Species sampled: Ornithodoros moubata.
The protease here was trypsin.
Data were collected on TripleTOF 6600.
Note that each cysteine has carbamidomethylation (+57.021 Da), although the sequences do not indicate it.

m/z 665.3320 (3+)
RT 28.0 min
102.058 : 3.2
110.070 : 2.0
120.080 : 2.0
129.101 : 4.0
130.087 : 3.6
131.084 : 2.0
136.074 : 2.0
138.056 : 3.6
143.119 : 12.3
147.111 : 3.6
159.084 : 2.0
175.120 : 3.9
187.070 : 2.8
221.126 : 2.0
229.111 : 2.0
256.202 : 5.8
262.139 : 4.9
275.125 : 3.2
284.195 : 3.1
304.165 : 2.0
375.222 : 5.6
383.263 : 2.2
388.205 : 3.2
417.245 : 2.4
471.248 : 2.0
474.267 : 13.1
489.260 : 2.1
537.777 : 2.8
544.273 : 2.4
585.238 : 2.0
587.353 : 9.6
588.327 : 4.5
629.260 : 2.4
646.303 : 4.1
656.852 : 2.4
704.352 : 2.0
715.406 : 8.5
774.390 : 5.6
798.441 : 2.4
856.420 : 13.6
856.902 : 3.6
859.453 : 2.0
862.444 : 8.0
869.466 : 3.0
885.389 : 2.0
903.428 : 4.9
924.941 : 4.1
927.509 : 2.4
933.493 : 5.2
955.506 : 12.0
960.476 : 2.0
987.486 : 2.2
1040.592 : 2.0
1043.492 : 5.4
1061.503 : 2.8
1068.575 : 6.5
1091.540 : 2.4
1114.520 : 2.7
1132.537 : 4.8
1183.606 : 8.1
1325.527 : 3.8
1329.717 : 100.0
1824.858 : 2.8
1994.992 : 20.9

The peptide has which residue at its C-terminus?
Arginine, symbol R.

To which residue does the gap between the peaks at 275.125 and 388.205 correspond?
gap=113.080; residue=leucine or isoleucine (L/I); residue mass=113.084

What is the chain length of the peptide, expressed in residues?
18 amino acid residues.

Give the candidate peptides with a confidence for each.
#1 HHITVGEEGTAM[+15.9949]QLGLER (99%)

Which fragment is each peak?
- immonium H, 110.070
- y1, 175.120
- b2, 275.125
- internal LGL, 284.195
- y2, 304.165
- b3, 388.205
- y3, 417.245
- b4-H2O, 471.248
- y4, 474.267
- b4, 489.260
- y10-NH3++, 537.777
- y5, 587.353
- b5, 588.327
- y6, 715.406
- b7, 774.390
- y7-CH4SO, 798.441
- y7, 862.444
- b8, 903.428
- y8, 933.493
- b10-H2O, 1043.492
- b10, 1061.503
- y10, 1091.540
- b11-H2O, 1114.520
- b11, 1132.537

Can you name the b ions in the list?
b2, b3, b4, b5, b7, b8, b10 and b11.